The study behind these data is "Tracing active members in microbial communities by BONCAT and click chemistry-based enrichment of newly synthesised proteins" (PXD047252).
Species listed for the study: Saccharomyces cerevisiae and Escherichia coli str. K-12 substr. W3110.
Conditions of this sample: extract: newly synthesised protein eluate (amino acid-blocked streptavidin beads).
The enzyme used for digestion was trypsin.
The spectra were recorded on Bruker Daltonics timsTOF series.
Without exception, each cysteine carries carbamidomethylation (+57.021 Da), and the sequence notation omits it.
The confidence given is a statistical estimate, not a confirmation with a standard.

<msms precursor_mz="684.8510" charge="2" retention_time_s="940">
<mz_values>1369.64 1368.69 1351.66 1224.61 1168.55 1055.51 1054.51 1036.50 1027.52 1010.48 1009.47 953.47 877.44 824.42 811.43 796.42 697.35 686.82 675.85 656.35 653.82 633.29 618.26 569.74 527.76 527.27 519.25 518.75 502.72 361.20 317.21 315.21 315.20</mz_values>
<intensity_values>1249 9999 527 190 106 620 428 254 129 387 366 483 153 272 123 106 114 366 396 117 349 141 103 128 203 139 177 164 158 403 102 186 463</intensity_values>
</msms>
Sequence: RPWQGAQETPAK (confidence 90%)
Mods: none
Calculated mass: 1367.6946 Da
Cleavages seen: 3 of 11
Precursor neutral mass: 1367.687 Da
Stretches of unproven order: R1-Q7, P10-K12
Fragment ions: y3 = 315.20, b9-H2O++ = 518.75, b9-NH3++ = 519.25, b9++ = 527.76, p-H2O++ = 675.85, a7 = 796.42, b7 = 824.42, b8 = 953.47, b9-H2O = 1036.50, b9 = 1054.51